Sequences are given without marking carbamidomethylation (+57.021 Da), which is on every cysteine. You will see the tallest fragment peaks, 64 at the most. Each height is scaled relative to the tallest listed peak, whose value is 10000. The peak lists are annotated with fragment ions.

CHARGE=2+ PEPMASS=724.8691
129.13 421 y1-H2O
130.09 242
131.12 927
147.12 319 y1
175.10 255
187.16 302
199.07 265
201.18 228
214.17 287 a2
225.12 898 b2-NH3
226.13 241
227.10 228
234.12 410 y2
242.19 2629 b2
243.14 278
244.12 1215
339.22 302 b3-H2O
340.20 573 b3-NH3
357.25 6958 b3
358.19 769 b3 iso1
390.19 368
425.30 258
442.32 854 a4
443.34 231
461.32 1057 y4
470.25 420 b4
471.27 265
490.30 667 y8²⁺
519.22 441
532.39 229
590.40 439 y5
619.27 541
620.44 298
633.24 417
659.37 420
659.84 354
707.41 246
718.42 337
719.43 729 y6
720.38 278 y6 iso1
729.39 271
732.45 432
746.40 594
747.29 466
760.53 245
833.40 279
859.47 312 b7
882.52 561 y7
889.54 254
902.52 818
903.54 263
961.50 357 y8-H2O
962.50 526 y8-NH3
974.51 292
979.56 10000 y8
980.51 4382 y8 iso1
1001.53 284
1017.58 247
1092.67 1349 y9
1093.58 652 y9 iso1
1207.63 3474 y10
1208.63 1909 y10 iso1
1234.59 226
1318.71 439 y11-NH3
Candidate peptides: {"IQDLPYEENLSK": "99%"}
Modifications: none
Chemical formula: C64H101N15O23
Calculated monoisotopic mass: 1447.7195 Da
Precursor error: +2.9 ppm
Explained intensity: 76%
Bond coverage: 9 of 11
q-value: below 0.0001
Precursor neutral mass: 1447.724 Da
Order not fixed by the main ion series: I1-Q2, N9-L10

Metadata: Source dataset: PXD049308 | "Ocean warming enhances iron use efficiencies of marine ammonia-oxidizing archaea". The specimen is from Nitrosopumilus maritimus SCM1. Sample details: strain: SCM1; material: whole cells; medium: trace metal clean medium with 1 mM ammonia. Proteins were digested with trypsin. The mass spectrometer was Orbitrap Fusion. MS2 resolution: low (0.5 m/z tolerance).